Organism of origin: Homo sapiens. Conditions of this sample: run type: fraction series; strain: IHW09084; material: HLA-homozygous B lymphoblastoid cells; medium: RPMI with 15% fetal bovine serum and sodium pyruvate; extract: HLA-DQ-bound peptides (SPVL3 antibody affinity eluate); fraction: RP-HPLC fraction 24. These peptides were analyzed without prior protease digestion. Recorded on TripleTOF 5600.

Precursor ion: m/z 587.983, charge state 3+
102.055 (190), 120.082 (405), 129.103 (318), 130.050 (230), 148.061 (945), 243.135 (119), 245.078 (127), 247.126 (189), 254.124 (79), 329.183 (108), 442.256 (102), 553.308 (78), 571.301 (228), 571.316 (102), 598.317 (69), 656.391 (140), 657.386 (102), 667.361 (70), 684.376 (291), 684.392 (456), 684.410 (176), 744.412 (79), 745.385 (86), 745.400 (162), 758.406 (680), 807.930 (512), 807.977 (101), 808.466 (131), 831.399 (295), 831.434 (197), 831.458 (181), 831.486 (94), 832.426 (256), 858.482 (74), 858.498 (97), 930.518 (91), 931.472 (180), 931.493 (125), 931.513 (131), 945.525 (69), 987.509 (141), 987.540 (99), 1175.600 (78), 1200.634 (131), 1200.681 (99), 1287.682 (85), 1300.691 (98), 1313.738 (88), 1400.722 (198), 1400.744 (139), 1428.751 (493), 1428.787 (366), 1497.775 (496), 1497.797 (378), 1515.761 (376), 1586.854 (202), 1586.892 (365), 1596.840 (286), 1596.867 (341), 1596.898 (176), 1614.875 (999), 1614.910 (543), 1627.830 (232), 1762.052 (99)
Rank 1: KAEIELFVNRLDSVE
Chance of being right: 99%
Other contenders: none in contention
Elemental formula: C78H128N20O26 | Theoretical neutral mass: 1760.9309 Da | Explained intensity: 51% | Bond coverage: 10 of 14 | Precursor neutral mass: 1760.927 Da | Order taken from the database: K1-E3, I4-E5, N9-R10
Fragment matches:
E immonium 102.06
F immonium 120.08
y1-H2O 130.05
y1 148.06
int. EI 243.14
y2 247.13
b3 329.18
b5-H2O 553.31
b5 571.32
b11 2+ 657.39
b6-NH3 667.36
b6 684.39
b13 2+ 758.41
b14 2+ 807.93
b7 831.46
y7 832.43
b8 930.52
y8 931.49
b10 1200.68
b11 1313.74
b12 1428.79
b13-H2O 1497.80
a14 1586.89
b14-H2O 1596.87
b14 1614.88